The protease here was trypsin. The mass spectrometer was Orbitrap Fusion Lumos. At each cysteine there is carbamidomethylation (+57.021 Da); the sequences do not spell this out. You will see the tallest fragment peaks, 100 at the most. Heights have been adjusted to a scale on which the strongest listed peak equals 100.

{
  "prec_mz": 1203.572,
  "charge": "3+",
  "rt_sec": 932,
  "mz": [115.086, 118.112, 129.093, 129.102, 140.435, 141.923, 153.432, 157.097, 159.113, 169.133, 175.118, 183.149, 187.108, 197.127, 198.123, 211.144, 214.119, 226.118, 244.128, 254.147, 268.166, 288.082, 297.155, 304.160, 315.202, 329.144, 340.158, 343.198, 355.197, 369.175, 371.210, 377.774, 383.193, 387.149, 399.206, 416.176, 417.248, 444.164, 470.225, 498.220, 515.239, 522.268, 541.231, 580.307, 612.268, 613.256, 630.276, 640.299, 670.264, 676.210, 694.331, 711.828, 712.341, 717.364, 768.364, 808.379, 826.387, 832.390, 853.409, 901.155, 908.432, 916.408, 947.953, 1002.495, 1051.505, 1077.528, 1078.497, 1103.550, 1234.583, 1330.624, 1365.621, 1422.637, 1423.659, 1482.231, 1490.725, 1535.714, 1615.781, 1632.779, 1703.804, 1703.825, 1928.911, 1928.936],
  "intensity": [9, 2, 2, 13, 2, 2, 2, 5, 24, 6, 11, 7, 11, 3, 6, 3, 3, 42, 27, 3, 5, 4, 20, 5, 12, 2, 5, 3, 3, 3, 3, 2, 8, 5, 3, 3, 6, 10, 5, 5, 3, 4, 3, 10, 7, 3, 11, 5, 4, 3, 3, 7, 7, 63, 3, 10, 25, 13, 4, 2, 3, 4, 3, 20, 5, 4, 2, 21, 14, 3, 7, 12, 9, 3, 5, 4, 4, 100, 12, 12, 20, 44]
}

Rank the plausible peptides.
SVGVGDDPVGESLENPQPQAPLGMMTGLDHYIER (0.99)

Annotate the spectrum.
129.102 is int VG-CO | 157.097 is int VG | 159.113 is a2 | 169.133 is int PV-CO | 175.118 is y1 | 183.149 is int PL-CO | 187.108 is b2 | 197.127 is int PV | 211.144 is int PL | 214.119 is int GVG | 226.118 is b3-H2O | 244.128 is b3 | 254.147 is int PVG | 268.166 is int PLG | 288.082 is int GDD | 297.155 is int PQA | 304.160 is y2 | 315.202 is a4 | 329.144 is int GVGD | 340.158 is int NPQ | 343.198 is b4 | 369.175 is int DPVG | 383.193 is int PVGE | 387.149 is int VGDD | 399.206 is int PLGM | 417.248 is y3 | 470.225 is int PVGES | 515.239 is b6 | 522.268 is int PQPQA | 580.307 is y4 | 612.268 is b7-H2O | 630.276 is b7 | 711.828 is y12²⁺ | 717.364 is y5 | 768.364 is y13²⁺ | 808.379 is b9-H2O | 826.387 is b9 | 832.390 is y6 | 1002.495 is y8 | 1077.528 is y19²⁺ | 1103.550 is y9 | 1234.583 is y10 | 1365.621 is y11 | 1422.637 is y12 | 1535.714 is y13 | 1615.781 is y14-NH3 | 1632.779 is y14 | 1703.825 is y15 | 1928.936 is y17

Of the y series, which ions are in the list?
y1, y2, y3, y4, y5, y6, y8, y9, y10, y11, y12, y13, y14, y15, y17 and y19.

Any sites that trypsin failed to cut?
No missed cleavages.

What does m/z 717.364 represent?
That peak, m/z 717.364, is y5: the last 5 residues (HYIER), charge 1+.